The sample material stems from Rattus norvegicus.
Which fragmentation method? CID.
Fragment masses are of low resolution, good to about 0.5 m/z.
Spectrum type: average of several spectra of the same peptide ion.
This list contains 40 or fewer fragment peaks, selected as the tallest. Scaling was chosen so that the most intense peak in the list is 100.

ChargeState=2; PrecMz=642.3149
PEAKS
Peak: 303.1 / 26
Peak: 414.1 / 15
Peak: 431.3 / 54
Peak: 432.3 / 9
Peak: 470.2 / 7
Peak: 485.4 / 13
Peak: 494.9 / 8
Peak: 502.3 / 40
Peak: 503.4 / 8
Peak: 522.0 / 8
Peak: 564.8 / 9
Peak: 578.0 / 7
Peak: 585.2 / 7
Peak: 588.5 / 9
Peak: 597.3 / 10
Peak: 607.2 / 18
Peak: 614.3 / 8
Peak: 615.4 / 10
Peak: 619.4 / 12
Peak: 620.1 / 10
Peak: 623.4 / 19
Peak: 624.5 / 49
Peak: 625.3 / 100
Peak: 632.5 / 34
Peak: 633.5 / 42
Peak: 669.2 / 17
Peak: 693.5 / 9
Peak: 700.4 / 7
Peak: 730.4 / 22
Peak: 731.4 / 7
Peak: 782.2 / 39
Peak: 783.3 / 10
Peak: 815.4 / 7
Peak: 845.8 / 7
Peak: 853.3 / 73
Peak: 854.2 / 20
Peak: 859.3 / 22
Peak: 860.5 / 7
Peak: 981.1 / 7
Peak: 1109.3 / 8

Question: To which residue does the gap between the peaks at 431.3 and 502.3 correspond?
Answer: The separation is 71.0, consistent with alanine (A) at residue mass 71.0.

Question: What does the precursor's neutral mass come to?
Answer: The m/z less the proton mass (1.00728), all multiplied by 2, is 1282.615 Da.

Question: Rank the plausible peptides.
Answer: Q[-17.0265]LAEEDLAQQR 99%

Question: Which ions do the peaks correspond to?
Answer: b8 (853.3); y3 (431.3); prec-H2O++ (633.5); y4 (502.3); b7 (782.2); y2 (303.1); y7 (859.3); y6 (730.4); b8 iso1 (854.2); b6 (669.2); y3-NH3 (414.1); b7 iso1 (783.3); y5 (615.4); y5-H2O (597.3); y3 iso1 (432.3); y4 iso1 (503.4); b10 (1109.3); y8++ (494.9); y6 iso1 (731.4)

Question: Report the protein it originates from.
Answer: Plectin (Plec, P30427), residues 2435 to 2445.

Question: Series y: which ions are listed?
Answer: y2, y3, y4, y5, y6, y7 and y8.